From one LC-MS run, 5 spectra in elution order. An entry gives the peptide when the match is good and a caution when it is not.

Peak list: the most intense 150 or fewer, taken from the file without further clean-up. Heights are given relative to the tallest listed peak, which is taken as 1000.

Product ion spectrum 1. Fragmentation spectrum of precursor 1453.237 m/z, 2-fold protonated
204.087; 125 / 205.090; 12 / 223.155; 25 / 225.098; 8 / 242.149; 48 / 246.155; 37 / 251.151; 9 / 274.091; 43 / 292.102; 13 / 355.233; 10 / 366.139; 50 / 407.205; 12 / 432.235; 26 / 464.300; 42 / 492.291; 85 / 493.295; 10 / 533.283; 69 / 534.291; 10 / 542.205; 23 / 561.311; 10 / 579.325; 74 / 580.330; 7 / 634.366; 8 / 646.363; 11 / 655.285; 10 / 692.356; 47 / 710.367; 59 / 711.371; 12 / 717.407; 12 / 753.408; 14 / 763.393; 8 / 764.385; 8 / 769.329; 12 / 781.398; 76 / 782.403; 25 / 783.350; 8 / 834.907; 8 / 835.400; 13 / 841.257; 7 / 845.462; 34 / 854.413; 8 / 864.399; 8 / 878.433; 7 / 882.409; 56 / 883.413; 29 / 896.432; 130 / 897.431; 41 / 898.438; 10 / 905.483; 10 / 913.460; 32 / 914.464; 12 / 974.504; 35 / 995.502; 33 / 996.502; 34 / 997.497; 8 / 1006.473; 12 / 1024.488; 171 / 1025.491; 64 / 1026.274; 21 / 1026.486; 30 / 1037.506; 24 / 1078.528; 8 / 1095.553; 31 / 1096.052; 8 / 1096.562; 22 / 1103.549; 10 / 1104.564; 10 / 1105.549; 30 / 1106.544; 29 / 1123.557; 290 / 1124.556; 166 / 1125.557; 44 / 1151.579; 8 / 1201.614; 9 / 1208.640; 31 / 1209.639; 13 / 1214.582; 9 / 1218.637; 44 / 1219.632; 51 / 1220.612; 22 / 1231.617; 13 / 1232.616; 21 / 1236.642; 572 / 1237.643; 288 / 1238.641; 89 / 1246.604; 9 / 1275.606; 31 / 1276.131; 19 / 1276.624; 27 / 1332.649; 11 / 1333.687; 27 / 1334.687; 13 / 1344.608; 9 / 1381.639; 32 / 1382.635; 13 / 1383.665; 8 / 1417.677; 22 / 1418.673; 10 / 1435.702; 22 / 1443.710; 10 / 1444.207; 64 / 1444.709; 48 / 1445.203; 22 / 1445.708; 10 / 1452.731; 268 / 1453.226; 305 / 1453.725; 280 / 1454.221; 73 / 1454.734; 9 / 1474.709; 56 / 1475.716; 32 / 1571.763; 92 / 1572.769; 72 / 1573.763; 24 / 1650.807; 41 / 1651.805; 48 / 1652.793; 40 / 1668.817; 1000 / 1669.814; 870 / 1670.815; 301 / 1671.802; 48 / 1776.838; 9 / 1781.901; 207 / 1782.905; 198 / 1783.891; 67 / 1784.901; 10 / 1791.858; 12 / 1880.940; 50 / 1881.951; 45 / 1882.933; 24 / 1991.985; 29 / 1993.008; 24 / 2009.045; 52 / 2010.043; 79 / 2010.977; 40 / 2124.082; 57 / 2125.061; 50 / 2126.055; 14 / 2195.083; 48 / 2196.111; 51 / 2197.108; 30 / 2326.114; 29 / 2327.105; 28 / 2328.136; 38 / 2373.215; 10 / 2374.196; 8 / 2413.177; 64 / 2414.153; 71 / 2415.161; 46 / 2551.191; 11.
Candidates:
- LQIHSMADQVLPPGWQEEQAITWAR at M+1 (confidence 0.99)
Elemental formula: C130H198N36O38S
Theoretical neutral mass: 2903.4388 Da
Measured neutral mass: 2904.459 Da (M+1 peak)
Matched peaks: 223.155 [int(IH-28)] | 225.098 [int(HS)] | 242.149 [b2] | 246.155 [y2] | 251.151 [int(IH)] | 355.233 [b3] | 432.235 [y3] | 464.300 [a4] | 492.291 [b4] | 493.295 [b4 iso1] | 533.283 [y4] | 534.291 [y4 iso1] | 561.311 [b5-18] | 579.325 [b5] | 580.330 [b5 iso1] | 646.363 [y5] | 692.356 [b6-18] | 710.367 [b6] | 711.371 [b6 iso1] | 717.407 [y6] | 753.408 [a7] | 763.393 [b7-18] | 764.385 [b7-17] | 781.398 [b7] | 782.403 [b7 iso1] | 834.907 [y14^2] | 845.462 [y7] | 878.433 [b8-18] | 896.432 [b8] | 897.431 [b8 iso1] | 898.438 [b8 iso2] | 974.504 [y8] | 996.502 [y17-17^2] | 1006.473 [b9-18] | 1024.488 [b9] | 1025.491 [b9 iso1] | 1026.486 [b9 iso2] | 1103.549 [y9] | 1105.549 [b10-18] | 1106.544 [b10-18 iso1] | 1123.557 [b10] | 1124.556 [b10 iso1] | 1125.557 [b10 iso2] | 1208.640 [a11] | 1209.639 [a11 iso1] | 1214.582 [y10-17] | 1218.637 [b11-18] | 1219.632 [b11-17] | 1231.617 [y10] | 1232.616 [y10 iso1] | 1236.642 [b11] | 1237.643 [b11 iso1] | 1238.641 [b11 iso2] | 1275.606 [y22^2] | 1333.687 [b12] | 1334.687 [b12 iso1] | 1417.677 [y11] | 1418.673 [y11 iso1] | 1443.710 [p-18^2] | 1444.207 [p-17^2] | 1444.709 [p-17^2 iso1] | 1445.203 [p-17^2 iso2] | 1445.708 [p-17^2 iso3] | 1452.731 [p^2] | 1453.226 [p^2 iso1] | 1453.725 [p^2 iso2] | 1454.221 [p^2 iso3] | 1474.709 [y12] | 1475.716 [y12 iso1] | 1571.763 [y13] | 1572.769 [y13 iso1] | 1573.763 [y13 iso2] | 1650.807 [y14-18] | 1651.805 [y14-17] | 1668.817 [y14] | 1669.814 [y14 iso1] | 1670.815 [y14 iso2] | 1781.901 [y15] | 1782.905 [y15 iso1] | 1880.940 [y16] | 1881.951 [y16 iso1] | 1991.985 [y17-17] | 2009.045 [y17] | 2010.043 [y17 iso1] | 2124.082 [y18] | 2195.083 [y19] | 2326.114 [y20] | 2327.105 [y20 iso1] | 2413.177 [y21]

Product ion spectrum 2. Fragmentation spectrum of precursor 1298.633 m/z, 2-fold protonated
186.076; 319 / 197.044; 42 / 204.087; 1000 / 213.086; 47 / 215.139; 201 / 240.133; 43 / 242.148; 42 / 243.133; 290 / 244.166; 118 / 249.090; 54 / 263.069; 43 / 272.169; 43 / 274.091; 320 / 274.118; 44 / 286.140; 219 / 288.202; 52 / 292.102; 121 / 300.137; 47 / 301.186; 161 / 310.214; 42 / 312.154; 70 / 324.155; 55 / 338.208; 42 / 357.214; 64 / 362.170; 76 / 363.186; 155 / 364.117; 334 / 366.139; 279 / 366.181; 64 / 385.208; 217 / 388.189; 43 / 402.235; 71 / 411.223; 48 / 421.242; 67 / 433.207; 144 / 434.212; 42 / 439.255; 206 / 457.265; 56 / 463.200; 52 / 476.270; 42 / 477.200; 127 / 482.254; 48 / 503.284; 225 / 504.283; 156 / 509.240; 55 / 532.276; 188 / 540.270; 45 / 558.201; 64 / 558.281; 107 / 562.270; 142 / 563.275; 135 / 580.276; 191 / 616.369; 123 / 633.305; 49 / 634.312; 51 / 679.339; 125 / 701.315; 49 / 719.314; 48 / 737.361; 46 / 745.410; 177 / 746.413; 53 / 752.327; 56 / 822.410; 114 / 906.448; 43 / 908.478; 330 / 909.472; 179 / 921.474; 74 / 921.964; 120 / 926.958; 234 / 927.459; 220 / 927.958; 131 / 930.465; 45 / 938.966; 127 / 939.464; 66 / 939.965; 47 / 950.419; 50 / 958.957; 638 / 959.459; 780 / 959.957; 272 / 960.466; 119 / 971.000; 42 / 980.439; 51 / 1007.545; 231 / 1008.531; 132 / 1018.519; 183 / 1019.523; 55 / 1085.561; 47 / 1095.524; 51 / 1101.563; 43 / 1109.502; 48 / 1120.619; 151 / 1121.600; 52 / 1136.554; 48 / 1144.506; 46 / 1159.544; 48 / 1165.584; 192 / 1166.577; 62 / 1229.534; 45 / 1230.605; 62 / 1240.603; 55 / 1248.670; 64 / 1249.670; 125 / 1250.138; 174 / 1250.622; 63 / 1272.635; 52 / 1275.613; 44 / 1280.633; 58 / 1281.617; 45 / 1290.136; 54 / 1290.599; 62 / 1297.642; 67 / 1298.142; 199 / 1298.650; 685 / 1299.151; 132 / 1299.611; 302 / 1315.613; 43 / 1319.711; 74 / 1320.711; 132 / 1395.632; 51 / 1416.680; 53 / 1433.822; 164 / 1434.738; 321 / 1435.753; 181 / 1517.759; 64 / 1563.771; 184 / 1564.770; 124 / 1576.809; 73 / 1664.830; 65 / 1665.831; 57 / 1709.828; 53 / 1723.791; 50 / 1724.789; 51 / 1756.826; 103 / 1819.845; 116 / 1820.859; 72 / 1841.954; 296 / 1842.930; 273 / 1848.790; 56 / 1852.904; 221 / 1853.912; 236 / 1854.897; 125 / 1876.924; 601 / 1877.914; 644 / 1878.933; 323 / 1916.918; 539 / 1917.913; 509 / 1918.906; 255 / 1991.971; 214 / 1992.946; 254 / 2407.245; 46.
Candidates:
- ELLTM[Oxidation]DPDTEDAQLVYEITTGPK at M+1 (confidence 0.99)
Elemental formula: C112H179N25O43S
Theoretical neutral mass: 2594.2309 Da
Measured neutral mass: 2595.251 Da (M+1 peak)
Matched peaks: 215.139 [a2] | 243.133 [b2] | 244.166 [y2] | 301.186 [y3] | 338.208 [b3-18] | 364.117 [int(TM[Oxidation]D)] | 385.208 [y4-17] | 402.235 [y4] | 439.255 [b4-18] | 457.265 [b4] | 477.200 [int(LTM[Oxidation]D)] | 503.284 [y5] | 504.283 [int(QLVY)] | 558.201 [int(PDTED)] | 616.369 [y6] | 701.315 [b6-18] | 719.314 [b6] | 745.410 [y7] | 746.413 [y7 iso1] | 908.478 [y8] | 930.465 [y17-17^2] | 938.966 [y17^2] | 939.464 [y17^2 iso1] | 939.965 [y17^2 iso2] | 1007.545 [y9] | 1120.619 [y10] | 1248.670 [y11] | 1249.670 [y11 iso1] | 1319.711 [y12] | 1320.711 [y12 iso1] | 1434.738 [y13] | 1435.753 [y13 iso1] | 1563.771 [y14] | 1564.770 [y14 iso1] | 1664.830 [y15] | 1665.831 [y15 iso1] | 1876.924 [y17] | 1877.914 [y17 iso1] | 1878.933 [y17 iso2] | 1991.971 [y18]

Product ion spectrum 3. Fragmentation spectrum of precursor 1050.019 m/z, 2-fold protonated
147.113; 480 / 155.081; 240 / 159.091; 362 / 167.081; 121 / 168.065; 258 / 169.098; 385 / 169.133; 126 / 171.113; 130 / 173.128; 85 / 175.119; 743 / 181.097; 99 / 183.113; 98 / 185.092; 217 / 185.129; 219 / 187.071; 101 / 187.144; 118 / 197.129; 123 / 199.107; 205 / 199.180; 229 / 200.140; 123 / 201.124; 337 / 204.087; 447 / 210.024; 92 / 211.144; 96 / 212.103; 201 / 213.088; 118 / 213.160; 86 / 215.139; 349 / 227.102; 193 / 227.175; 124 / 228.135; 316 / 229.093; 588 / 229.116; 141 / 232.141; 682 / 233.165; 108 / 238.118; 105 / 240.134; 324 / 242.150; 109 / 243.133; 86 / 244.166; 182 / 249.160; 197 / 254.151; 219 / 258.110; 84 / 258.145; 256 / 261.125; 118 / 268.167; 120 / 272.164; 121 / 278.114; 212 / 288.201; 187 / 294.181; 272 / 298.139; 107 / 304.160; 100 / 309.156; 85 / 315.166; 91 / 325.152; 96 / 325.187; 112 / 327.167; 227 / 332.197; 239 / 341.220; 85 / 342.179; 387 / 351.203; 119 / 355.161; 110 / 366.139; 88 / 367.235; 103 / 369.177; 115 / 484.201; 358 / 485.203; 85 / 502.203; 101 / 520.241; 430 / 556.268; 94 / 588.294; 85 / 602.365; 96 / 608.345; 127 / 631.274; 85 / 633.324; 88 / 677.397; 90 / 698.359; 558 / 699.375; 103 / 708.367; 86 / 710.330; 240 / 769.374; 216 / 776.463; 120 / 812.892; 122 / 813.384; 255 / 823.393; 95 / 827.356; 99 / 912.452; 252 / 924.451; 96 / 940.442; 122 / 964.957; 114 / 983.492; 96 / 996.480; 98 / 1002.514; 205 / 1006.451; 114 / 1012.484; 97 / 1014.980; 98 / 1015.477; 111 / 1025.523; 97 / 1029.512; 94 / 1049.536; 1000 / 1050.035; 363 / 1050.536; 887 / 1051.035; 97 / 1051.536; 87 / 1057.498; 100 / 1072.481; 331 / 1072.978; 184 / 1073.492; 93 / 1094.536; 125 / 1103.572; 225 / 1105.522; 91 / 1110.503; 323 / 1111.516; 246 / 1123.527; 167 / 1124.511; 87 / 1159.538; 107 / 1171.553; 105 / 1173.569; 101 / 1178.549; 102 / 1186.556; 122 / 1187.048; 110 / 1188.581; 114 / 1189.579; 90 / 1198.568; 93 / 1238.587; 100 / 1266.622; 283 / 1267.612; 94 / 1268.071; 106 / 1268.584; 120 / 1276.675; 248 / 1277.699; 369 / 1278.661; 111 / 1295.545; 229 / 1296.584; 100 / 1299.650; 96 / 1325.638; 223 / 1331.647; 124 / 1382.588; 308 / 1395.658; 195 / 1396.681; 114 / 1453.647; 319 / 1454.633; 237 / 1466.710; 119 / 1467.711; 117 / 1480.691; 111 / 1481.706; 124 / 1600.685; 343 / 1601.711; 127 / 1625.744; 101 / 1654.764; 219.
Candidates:
- [Carbamidomethyl]-ISFDLAEYTADVDGVGTLR (confidence 0.90)
Elemental formula: C92H143N23O33
Theoretical neutral mass: 2098.0219 Da
Measured neutral mass: 2098.023 Da
Matched peaks: 171.113 [b1] | 175.119 [y1] | 240.134 [b2-18] | 258.145 [b2] | 288.201 [y2] | 520.241 [b4] | 602.365 [y6] | 633.324 [b5] | 699.375 [y7-18] | 912.452 [y17-18^2] | 964.957 [y18^2] | 996.480 [b8] | 1002.514 [y10] | 1103.572 [y11] | 1266.622 [y12] | 1395.658 [y13] | 1466.710 [y14] | 1467.711 [y14 iso1]

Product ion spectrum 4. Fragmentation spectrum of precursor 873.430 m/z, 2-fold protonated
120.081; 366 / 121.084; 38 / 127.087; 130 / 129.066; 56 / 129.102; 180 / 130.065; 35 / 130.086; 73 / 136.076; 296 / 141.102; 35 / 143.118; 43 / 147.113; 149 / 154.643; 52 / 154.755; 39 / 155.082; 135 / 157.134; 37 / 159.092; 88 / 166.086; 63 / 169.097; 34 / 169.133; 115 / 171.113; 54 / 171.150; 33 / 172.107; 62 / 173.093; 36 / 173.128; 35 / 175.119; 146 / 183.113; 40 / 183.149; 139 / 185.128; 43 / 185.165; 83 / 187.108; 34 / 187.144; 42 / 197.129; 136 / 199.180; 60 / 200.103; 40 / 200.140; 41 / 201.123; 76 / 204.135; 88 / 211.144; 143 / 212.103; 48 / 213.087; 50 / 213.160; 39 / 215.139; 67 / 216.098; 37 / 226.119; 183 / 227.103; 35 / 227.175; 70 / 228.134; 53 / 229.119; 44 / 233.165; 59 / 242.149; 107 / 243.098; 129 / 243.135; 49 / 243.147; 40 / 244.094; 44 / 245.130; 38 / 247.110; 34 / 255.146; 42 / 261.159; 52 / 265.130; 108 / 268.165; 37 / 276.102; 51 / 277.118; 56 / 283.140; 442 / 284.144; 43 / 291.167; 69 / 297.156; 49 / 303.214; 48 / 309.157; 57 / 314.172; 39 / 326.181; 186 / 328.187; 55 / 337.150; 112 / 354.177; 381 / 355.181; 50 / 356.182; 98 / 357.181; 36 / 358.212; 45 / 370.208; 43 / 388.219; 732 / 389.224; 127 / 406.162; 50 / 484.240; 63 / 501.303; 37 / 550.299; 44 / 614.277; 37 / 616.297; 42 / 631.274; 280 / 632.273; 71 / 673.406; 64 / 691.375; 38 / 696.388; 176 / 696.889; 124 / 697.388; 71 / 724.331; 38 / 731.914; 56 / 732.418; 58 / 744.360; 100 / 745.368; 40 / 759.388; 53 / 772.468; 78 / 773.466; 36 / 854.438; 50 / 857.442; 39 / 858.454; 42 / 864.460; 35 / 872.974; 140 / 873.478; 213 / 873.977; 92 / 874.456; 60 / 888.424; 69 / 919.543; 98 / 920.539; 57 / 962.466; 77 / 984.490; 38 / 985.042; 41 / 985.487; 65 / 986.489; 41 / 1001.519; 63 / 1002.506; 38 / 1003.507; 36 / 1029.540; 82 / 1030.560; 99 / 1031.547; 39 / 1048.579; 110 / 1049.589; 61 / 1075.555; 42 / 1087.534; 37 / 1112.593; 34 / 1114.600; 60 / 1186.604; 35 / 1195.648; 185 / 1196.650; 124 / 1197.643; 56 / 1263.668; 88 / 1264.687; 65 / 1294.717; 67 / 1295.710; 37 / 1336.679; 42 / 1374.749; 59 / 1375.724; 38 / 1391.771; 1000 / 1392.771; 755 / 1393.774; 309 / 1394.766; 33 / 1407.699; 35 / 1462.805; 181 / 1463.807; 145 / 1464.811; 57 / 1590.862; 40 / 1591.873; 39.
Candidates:
- [Carbamyl]-AELQM[Oxidation]LLEEEIPSGK (confidence 0.40)
Measured neutral mass: 1744.845 Da
Matched peaks: 129.102 [y1-18] | 130.086 [y1-17] | 147.113 [y1] | 187.108 [y2-17] | 204.135 [y2] | 216.098 [a2] | 244.094 [b2] | 291.167 [y3] | 357.181 [b3] | 370.208 [y4-18] | 388.219 [y4] | 389.224 [y4 iso1] | 501.303 [y5] | 759.388 [y7] | 888.424 [y8] | 984.490 [y9-17] | 1001.519 [y9] | 1114.600 [y10] | 1197.643 [y11-64]

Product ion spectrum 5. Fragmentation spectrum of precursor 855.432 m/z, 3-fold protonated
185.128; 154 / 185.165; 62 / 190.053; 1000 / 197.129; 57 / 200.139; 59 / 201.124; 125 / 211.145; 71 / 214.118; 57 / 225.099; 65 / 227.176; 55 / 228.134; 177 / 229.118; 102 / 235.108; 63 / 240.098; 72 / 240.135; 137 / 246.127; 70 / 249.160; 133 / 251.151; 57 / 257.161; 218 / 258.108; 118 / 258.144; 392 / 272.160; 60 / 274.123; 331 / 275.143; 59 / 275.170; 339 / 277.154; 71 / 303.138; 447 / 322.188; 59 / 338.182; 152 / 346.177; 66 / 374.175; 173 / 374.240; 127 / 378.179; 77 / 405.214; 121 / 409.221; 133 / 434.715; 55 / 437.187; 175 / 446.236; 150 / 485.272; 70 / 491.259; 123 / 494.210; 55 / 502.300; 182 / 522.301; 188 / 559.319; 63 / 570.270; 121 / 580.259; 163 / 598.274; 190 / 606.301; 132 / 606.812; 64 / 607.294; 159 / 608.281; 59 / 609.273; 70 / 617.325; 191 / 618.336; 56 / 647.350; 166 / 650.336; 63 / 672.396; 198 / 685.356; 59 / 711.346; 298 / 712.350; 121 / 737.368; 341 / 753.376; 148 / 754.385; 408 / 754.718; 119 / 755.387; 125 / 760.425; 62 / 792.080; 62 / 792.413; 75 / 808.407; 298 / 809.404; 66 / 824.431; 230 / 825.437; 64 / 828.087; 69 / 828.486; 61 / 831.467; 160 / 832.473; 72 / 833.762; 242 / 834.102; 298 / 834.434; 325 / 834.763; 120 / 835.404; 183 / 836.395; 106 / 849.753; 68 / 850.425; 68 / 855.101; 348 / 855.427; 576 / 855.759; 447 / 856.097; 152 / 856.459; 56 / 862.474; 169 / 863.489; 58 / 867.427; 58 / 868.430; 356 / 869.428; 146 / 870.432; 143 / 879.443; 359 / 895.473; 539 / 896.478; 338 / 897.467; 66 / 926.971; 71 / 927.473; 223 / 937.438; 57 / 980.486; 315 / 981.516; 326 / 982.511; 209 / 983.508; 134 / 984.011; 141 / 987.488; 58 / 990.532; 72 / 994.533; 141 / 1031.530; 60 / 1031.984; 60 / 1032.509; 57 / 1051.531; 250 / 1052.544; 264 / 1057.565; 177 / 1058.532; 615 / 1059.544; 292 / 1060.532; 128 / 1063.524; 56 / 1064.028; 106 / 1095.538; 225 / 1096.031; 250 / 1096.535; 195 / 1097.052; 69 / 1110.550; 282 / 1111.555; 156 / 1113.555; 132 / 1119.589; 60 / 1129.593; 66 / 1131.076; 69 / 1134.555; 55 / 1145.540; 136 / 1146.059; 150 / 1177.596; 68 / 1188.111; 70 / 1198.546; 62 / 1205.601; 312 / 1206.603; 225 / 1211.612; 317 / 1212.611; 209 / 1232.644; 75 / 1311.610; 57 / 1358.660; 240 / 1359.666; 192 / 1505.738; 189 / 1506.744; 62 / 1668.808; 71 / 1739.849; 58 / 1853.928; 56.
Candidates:
- [Carbamyl]-M[Oxidation]IASHLLAYFFTELNHDQVQK (confidence 0.90)
Elemental formula: C116H174N30O34S
Theoretical neutral mass: 2563.2529 Da
Measured neutral mass: 2563.274 Da
Matched peaks: 240.135 [b2-64] | 257.161 [y2-18] | 258.144 [y2-17] | 272.160 [int(IAS)] | 275.170 [y2] | 338.182 [int(SHL)] | 374.240 [y3] | 409.221 [int(IASH)] | 434.715 [y7^2] | 485.272 [y4-17] | 491.259 [y8^2] | 502.300 [y4] | 606.301 [y10^2] | 617.325 [y5] | 737.368 [y6-17] | 753.376 [y12^2] | 754.385 [y6] | 755.387 [y6 iso1] | 792.080 [y20^3] | 792.413 [y20^3 iso1] | 832.473 [b8-64] | 849.753 [p-17^3] | 850.425 [y7-18] | 855.427 [p^3] | 855.759 [p^3 iso1] | 856.097 [p^3 iso2] | 868.430 [y7] | 869.428 [y7 iso1] | 870.432 [y7 iso2] | 926.971 [y15^2] | 981.516 [y8] | 982.511 [y8 iso1] | 983.508 [y8 iso2] | 1031.984 [b17^2] | 1095.538 [y18^2] | 1096.031 [y18^2 iso1] | 1096.535 [y18^2 iso2] | 1110.550 [y9] | 1111.555 [y9 iso1] | 1131.076 [y19^2] | 1145.540 [b19^2] | 1211.612 [y10] | 1212.611 [y10 iso1] | 1358.660 [y11] | 1359.666 [y11 iso1] | 1505.738 [y12] | 1506.744 [y12 iso1] | 1668.808 [y13] | 1739.849 [y14]

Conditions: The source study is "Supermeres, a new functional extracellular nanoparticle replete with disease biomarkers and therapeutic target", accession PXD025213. Taxon: Homo sapiens. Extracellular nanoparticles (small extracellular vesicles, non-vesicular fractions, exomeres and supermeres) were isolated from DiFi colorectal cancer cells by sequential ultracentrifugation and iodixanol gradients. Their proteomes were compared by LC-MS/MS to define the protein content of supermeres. Peptides were generated by digestion with trypsin. Instrument used: Q Exactive Plus. Fragmentation used: HCD.